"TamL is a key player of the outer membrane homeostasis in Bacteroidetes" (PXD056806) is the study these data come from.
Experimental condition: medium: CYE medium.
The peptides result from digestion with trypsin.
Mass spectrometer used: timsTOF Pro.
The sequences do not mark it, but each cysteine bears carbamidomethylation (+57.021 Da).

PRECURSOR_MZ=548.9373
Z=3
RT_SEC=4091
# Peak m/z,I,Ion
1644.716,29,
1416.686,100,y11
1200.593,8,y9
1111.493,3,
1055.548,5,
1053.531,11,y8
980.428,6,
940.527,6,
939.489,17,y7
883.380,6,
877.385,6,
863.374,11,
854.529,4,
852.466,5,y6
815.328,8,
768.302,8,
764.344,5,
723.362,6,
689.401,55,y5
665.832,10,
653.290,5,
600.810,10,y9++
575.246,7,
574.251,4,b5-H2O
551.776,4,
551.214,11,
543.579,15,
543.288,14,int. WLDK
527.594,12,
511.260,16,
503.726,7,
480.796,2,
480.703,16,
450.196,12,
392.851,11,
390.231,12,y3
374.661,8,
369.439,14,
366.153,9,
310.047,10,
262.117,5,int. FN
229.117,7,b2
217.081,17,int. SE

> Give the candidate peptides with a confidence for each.
DLSEFNSYWLDKK
Confidence in the match: almost certain, 99%

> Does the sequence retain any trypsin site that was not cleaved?
1 skipped, after K12.

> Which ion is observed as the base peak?
At m/z 1416.686: y11, corresponding to the last 11 residues (SEFNSYWLDKK), charge 1+.

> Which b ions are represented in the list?
b2.

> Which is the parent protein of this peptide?
Nucleotidyl transferase (Fjoh_0349, A5FN27), residues 117 to 129.